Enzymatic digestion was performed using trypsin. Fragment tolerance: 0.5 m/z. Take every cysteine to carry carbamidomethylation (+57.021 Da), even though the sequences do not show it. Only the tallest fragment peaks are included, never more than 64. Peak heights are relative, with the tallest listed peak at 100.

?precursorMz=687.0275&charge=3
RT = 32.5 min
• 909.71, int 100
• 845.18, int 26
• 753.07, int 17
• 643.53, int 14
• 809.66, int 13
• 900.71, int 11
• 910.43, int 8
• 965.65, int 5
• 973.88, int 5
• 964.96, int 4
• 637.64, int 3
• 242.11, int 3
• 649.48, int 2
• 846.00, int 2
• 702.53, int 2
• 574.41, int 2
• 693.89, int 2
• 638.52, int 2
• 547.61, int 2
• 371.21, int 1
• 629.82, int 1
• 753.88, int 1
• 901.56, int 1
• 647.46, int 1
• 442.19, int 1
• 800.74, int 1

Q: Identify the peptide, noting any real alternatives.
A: {"IQEALTQQSQEQKETLGK": "99%"}

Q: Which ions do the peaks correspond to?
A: 242.11: b2, 643.53: y17-H2O+++, 649.48: y17+++, 753.07: y13++, 809.66: y14++, 845.18: y15++, 900.71: y16-H2O++, 909.71: y16++, 973.88: y17++

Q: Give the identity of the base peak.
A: The peak at m/z 909.71 is assigned to y16++, which represents the last 16 residues (EALTQQSQEQKETLGK), charge 2+.